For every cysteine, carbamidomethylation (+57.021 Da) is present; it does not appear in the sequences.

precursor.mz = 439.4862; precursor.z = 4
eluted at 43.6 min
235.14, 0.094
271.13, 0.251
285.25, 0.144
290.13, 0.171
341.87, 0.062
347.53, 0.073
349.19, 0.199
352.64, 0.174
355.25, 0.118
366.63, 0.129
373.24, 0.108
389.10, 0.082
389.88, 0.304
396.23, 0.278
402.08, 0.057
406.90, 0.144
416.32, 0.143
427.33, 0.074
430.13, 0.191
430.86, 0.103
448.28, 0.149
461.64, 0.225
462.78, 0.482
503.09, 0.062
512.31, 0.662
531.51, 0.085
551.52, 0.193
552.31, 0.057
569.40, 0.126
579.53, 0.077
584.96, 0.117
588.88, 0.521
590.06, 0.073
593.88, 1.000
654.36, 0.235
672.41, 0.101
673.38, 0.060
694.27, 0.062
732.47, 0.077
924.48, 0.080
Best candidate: K(+8.01)HVPVYVTEDMVGHK(+8.01) (prob. 99%)
Modifications: a heavy SILAC label on K1 and a heavy SILAC label on K15
Molecular formula: C66[13C]12H123N17[15N]4O22S
Calculated mass: 1753.9156 Da
From protein: Small ribosomal subunit protein uS19 (rpsS, A6QJ88)
Protein positions: 56-70
Taxon: Staphylococcus aureus
Observed mass: 1753.916 Da
Assignments: b5^2 at 285.25 | y5^2 at 290.13 | y9^3 at 341.87 | y6^2 at 347.53 | y3 at 349.19 | b3-18 at 355.25 | b6^2 at 366.63 | b3 at 373.24 | y10^3 at 396.23 | b7^2 at 416.32 | y4 at 448.28 | y12^3 at 461.64 | y8^2 at 462.78 | y9^2 at 512.31 | b9^2 at 531.51 | b5 at 569.40 | y10-18^2 at 584.96 | b10^2 at 588.88 | y10^2 at 593.88 | b11^2 at 654.36 | y6 at 694.27 | y8 at 924.48

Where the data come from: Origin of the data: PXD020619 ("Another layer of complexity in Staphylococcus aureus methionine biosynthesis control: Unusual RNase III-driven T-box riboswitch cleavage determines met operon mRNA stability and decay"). Source organism: Staphylococcus aureus subsp. aureus str. Newman. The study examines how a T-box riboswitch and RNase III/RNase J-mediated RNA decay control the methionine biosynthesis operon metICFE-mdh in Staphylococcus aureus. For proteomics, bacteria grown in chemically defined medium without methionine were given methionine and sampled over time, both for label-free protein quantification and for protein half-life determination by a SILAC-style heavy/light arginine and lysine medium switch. Protease: trypsin. Note that fragmentation was by CID. Fragment tolerance: 0.5 m/z.